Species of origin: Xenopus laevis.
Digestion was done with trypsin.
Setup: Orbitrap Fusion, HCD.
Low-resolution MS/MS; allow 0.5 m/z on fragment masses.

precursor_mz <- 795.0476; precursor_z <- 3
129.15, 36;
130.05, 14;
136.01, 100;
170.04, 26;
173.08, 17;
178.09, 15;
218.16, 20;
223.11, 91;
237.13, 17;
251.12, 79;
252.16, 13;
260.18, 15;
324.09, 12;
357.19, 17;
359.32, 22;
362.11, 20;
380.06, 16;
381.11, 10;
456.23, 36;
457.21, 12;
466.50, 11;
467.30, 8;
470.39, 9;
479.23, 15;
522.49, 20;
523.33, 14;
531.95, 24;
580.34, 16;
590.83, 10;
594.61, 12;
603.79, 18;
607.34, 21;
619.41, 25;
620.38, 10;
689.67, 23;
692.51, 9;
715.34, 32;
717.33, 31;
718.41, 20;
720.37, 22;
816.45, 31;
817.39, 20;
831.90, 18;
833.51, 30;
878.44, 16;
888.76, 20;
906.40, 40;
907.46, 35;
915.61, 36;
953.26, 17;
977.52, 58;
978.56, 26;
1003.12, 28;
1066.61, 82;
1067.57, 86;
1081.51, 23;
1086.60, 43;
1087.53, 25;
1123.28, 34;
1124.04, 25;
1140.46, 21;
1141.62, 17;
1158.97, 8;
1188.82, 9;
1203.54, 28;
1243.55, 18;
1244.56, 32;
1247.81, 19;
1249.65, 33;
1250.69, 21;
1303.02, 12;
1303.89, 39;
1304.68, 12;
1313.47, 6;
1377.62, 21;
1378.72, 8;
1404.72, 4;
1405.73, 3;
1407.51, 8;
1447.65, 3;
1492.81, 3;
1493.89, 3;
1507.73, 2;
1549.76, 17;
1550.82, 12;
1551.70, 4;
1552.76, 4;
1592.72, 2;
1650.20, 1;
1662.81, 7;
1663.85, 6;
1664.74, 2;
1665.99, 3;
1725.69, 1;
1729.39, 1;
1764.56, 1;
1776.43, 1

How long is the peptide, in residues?
Its length is 20 residues.

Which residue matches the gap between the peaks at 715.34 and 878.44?
The residue mass of tyrosine (Y) is 163.06, which matches the gap of 163.10.

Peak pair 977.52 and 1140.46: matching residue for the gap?
Observed difference: 162.94. Matching residue: tyrosine (Y). Residue mass: 163.06.

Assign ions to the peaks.
136.01 Imm-Y | 977.52 y9 | 906.40 y8 | 456.23 b4 or y4 | 129.15 y1-H2O | 715.34 b6 | 816.45 b14-H2O(2+) | 717.33 y6-NH3 | 978.56 y9 M+1 | 619.41 y5 | 359.32 y3 | 1140.46 y10 | 1243.55 b10 | 1141.62 y10 M+1 | 878.44 b7 | 260.18 y2 | 324.09 b3-NH3 | 620.38 y5 M+1 | 1404.72 y12 | 1405.73 y12 M+1 | 1592.72 b13

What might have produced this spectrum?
{"IARDMQYTTYYADGDYPVIK": "99%"}

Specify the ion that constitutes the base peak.
The signal at m/z 136.01 corresponds to Imm-Y, namely the immonium ion of tyrosine.

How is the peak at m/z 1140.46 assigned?
Identity of m/z 1140.46: y10 - the last 10 residues (YADGDYPVIK), charge 1+.

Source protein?
Zona pellucida sperm-binding protein 4 (zp4.S, Q91673), residues 317 to 336; number of other genes with the same peptide: 2.

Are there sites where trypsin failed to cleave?
1 skipped, after R3.